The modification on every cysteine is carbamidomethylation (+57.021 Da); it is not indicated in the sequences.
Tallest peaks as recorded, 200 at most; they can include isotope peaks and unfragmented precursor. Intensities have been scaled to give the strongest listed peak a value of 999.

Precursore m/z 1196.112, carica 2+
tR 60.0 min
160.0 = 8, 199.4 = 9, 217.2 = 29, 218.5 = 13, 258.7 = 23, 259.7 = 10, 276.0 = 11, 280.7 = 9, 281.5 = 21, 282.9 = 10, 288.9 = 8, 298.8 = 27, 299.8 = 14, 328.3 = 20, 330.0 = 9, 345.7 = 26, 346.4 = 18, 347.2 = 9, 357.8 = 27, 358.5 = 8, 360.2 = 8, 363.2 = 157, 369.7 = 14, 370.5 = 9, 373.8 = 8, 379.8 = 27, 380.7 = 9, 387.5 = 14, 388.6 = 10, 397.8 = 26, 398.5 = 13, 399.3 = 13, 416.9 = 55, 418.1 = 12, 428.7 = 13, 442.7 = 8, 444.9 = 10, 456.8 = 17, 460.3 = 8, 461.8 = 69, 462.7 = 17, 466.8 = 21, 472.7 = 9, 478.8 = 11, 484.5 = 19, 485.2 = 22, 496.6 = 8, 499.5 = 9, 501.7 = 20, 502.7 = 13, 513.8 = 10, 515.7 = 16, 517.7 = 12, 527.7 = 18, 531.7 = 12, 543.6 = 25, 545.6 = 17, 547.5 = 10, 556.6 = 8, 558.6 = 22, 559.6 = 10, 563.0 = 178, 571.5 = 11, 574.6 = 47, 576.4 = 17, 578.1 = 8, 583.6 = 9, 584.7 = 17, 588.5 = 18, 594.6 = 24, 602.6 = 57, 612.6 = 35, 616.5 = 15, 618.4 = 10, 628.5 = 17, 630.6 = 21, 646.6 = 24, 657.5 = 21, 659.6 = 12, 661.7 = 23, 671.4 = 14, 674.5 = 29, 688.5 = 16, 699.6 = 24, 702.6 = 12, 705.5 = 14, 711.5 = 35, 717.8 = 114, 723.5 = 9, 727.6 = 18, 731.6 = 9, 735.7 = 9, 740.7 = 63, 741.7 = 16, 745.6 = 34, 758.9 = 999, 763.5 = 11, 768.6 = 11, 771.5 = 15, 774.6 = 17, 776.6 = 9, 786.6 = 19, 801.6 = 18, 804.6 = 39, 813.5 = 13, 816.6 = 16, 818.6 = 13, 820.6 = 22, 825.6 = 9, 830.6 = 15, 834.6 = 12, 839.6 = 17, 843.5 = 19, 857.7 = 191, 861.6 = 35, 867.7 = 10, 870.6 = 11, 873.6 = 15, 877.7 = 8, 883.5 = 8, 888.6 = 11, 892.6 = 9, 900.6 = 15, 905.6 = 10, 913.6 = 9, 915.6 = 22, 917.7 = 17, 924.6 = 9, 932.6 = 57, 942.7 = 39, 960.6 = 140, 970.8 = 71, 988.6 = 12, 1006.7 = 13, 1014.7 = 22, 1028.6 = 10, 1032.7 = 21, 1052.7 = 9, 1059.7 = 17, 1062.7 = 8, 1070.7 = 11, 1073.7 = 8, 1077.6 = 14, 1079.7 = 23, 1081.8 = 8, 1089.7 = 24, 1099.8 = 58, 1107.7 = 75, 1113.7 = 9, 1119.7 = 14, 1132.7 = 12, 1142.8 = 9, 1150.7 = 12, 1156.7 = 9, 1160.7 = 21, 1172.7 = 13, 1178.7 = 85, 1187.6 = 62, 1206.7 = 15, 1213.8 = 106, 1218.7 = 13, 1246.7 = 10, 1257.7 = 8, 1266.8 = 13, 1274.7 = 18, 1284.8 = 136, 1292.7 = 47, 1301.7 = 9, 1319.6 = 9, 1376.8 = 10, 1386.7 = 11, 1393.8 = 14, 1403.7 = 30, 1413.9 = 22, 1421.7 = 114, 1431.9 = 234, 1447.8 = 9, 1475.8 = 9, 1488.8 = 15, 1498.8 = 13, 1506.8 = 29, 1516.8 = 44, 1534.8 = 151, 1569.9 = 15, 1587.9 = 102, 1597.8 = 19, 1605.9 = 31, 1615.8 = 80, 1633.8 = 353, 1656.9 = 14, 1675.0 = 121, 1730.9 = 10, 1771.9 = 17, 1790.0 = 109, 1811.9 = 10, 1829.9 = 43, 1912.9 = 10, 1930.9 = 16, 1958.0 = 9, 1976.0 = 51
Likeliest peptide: SKEAWDSGVFANEIVPVTVSQK
Conf.: almost certain
Chemical formula: C107H167N27O35
Theoretical neutral mass: 2390.2118 Da
Share of listed intensity explained: 59%
Bond coverage: 14 of 21
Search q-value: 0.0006
Fragment ions: 661.7 y6, 758.9 y7, 857.7 y8, 970.8 y9, 1099.8 y10, 1213.8 y11, 1284.8 y12, 1431.9 y13, 1587.9 y15, 1675.0 y16, 1790.0 y17, 1976.0 y18, 602.6 b5, 717.8 b6, 804.6 b7, 861.6 b8, 960.6 b9, 1107.7 b10, 1178.7 b11, 1292.7 b12, 1421.7 b13, 1534.8 b14, 1633.8 b15, 1829.9 b17, 740.7 y7-H2O, 1413.9 y13-H2O, 328.3 b3-NH3, 699.6 b6-H2O, 942.7 b9-H2O, 1089.7 b10-H2O, 1160.7 b11-H2O, 1403.7 b13-H2O, 1516.8 b14-H2O, 1615.8 b15-H2O, 574.6 a5, 932.6 a9, 1506.8 a14, 1605.9 a15, 741.7 y7-H2O isotope

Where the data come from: Organism(s): Pogona vitticeps. The protease here was trypsin. The peptides were measured on Orbitrap Fusion Lumos. Fragment tolerance: 0.5 m/z.